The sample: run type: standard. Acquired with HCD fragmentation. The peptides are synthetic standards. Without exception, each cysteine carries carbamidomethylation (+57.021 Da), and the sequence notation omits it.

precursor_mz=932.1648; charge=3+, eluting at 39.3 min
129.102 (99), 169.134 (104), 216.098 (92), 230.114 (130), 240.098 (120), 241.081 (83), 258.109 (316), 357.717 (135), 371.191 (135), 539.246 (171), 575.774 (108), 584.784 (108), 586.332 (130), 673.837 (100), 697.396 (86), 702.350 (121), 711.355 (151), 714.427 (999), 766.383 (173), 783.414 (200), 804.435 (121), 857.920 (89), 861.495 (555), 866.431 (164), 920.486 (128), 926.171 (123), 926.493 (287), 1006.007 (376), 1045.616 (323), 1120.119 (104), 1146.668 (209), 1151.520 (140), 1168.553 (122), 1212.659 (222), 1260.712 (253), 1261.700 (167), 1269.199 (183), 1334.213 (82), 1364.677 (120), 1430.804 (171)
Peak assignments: y6 = 714.427 | y7 = 861.495 | y9 = 1045.616 | b2 = 258.109 | precursor-NH3^3 = 926.493 | y11 = 1260.712 | y22^2 = 1212.659 | y10 = 1146.668 | b7 = 783.414 | y23^2 = 1269.199 | b7-NH3 = 766.383 | y13 = 1430.804 | b5-NH3 = 539.246 | b16-H2O^2 = 866.431 | b13^2 = 711.355 | b10-NH3 = 1151.520 | y6^2 = 357.717 | b3 = 371.191 | a2 = 230.114 | precursor-H2O^3 = 926.171 | b10 = 1168.553 | b13-H2O^2 = 702.350 | b12 = 1364.677 | b2-H2O = 240.098 | b10^2 = 584.784 | b10-H2O^2 = 575.774 | y20^2 = 1120.119 | b12-H2O^2 = 673.837 | y1-H2O = 129.102 | internal NT = 216.098 | y6-NH3 = 697.396 | b2-NH3 = 241.081
Match: QEINAARPQCPVGLNTLAFPSINRK
Certainty: near certain
Other candidates: nothing close
Calculated mass: 2793.4708 Da
Intensity explained: 84%
Precursor neutral mass: 2793.473 Da
Order taken from the database: Q1-E2, N4-A5, A6-R7, P8-C10, P11-V12, L17-A18, P20-K25